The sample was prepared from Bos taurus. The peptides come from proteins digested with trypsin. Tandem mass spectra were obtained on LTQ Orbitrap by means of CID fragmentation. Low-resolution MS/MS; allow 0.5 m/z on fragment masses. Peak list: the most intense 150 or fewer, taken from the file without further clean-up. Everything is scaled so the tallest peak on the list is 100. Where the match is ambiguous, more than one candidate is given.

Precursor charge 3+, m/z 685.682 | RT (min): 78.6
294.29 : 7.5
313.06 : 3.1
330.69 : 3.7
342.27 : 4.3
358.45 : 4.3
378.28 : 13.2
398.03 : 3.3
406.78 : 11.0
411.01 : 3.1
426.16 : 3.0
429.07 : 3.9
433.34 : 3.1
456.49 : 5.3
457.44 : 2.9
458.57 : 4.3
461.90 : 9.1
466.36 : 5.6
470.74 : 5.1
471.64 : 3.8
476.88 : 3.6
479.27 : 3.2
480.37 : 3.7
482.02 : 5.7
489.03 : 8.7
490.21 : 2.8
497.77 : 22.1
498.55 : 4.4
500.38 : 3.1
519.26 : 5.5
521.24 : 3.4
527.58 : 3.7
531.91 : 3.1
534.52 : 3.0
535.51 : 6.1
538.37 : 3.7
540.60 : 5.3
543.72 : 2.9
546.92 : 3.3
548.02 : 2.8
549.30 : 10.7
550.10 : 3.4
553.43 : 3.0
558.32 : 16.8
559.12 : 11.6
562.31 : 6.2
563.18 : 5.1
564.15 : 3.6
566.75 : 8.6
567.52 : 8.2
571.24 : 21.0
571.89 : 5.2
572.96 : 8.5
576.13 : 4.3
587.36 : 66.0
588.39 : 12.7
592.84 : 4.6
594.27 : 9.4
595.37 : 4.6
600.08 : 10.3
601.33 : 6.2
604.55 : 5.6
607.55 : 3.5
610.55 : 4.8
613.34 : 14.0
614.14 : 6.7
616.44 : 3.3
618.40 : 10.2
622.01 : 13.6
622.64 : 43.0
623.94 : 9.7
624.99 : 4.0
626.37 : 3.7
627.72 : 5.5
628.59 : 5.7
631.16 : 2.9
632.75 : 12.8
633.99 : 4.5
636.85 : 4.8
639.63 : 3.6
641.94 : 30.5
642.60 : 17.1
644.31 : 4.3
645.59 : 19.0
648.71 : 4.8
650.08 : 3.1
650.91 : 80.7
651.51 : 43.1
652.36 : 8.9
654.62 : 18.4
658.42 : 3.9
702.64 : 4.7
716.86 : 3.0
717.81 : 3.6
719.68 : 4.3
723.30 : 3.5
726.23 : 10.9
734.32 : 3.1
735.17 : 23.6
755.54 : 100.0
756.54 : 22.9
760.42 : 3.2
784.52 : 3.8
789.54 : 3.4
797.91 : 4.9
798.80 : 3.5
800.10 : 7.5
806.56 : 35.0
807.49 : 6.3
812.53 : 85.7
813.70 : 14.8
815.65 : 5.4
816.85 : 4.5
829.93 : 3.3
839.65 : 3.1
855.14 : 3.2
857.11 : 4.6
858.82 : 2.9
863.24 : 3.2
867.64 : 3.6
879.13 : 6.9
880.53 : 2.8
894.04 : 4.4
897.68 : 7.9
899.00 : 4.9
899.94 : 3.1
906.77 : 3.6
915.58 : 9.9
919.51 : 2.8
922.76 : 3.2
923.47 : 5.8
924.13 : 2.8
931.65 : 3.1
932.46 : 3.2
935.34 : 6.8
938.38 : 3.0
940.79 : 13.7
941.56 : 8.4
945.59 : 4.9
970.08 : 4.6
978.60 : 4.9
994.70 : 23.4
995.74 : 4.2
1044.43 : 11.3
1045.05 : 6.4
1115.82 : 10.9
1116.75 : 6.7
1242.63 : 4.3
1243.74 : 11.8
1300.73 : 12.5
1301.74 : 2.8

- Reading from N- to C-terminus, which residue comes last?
  Arginine, written R.

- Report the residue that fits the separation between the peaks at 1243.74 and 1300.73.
  Subtraction gives 56.99, which matches the residue mass of glycine (G) (57.02).

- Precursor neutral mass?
  2054.024 Da, found by subtracting 1.00728 from the m/z and multiplying the difference by 3.

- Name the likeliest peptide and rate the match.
  VGSSMRPSLEAQGPAPSVER 0.99

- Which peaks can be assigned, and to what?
  y5+ 587.36, y6+ 658.42, y7+ 755.54, y7++ 378.28, y8+ 812.53, y8++ 406.78, y11++ 571.24, b6+ 618.40, b9+ 915.58, b11++ 558.32, b12+ 1243.74, b12++ 622.64, b13+ 1300.73, b13++ 650.91, b15++ 735.17, b12-H2O++ 613.34, b13-H2O++ 641.94, y5+ M+1 588.39, y7+ M+1 756.54, y8+ M+1 813.70, b13+ M+1 1301.74

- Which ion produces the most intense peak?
  m/z 755.54: y7+, the last 7 residues (PAPSVER), charge 1+.

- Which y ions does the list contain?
  y5, y6, y7, y8 and y11.

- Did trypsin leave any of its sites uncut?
  Missed sites: 0.

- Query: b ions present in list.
  b6, b9, b11, b12, b13 and b15.